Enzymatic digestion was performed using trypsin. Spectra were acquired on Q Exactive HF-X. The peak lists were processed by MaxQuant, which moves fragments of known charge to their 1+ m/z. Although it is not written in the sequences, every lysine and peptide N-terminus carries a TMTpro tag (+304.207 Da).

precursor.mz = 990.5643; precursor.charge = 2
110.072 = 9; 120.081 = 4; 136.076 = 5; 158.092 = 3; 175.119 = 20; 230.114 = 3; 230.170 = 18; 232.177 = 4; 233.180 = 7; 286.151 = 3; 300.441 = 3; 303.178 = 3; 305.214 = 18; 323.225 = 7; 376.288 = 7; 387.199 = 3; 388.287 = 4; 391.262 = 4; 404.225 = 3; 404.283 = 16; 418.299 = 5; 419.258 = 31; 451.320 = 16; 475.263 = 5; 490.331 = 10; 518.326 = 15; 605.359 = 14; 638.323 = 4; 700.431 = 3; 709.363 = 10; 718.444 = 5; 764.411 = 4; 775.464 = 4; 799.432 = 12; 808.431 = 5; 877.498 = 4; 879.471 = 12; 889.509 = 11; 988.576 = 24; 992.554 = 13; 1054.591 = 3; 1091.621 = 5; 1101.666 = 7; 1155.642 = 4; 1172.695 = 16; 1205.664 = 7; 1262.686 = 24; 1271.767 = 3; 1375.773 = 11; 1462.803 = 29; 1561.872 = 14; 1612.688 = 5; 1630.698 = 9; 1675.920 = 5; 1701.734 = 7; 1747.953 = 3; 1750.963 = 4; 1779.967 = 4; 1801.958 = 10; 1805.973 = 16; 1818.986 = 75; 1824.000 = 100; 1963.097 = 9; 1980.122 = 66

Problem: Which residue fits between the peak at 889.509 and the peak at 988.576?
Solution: Peak-to-peak difference 99.067; matches valine (V), residue mass 99.068.

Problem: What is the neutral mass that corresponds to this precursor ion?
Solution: Applying (m/z − 1.00728) × 2 yields 1979.114 Da.

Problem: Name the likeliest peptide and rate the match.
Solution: NVSLGNVLAVAYATQR
Certainty: high

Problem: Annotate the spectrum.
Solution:
136.076,imm(Y)
158.092,y1-17
175.119,y1
230.114,internal-TQ
286.151,y2-17
303.178,y2
305.214,tag ion
387.199,y3-17
391.262,a1
404.225,y3
419.258,b1
475.263,y4
490.331,a2
518.326,b2
605.359,b3
638.323,y5
700.431,b4-18
709.363,y6
718.444,b4
775.464,b5
808.431,y7
879.471,y8
889.509,b6
988.576,b7
992.554,y9
1091.621,y10
1101.666,b8
1172.695,b9
1205.664,y11
1262.686,y12
1271.767,b10
1375.773,y13
1462.803,y14
1561.872,y15
1980.122,precursor